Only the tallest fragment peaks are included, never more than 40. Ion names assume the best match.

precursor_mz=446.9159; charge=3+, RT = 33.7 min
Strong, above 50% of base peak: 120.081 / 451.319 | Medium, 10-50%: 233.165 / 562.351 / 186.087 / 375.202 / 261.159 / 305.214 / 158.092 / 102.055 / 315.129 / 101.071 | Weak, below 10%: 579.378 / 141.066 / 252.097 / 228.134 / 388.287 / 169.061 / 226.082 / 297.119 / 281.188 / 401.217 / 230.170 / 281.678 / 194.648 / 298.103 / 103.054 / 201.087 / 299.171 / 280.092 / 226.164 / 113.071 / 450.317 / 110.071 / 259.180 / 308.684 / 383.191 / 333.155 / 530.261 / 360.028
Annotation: 451.32 is y1 +K[TMTpro]; 226.16 is y1 2+; 579.38 is y2 +Q; 261.16 is b2 +FL; 375.20 is b3 +N; 562.35 is y2-NH3; 281.68 is y2-NH3 2+; 233.17 is a2; 158.09 is int(NA-CO); 186.09 is int(NA); 201.09 is int(AE); 228.13 is int(LN); 297.12 is int(NAE-H2O); 299.17 is int(LNA); 315.13 is int(NAE); 101.07 is Imm-Q; 102.06 is Imm-E; 120.08 is Imm-F; 305.21 is cleaved tag
First choice: FLNAENAQK[TMTpro]
Posterior probability: 95%
Mods: a TMTpro tag on K9; Molecular formula: C53[13C]7H96N14[15N]2O18; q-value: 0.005; From protein: Ran-specific GTPase-activating protein (RANBP1, P43487); Neutral mass: 1337.726 Da

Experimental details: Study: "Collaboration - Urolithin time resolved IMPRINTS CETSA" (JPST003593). The biological material was derived from Homo sapiens. Experimental condition: strain: HEK293; material: cells; fraction: 8. Digestion was done with trypsin. Spectra were acquired by HCD fragmentation; the instrument was Q Exactive.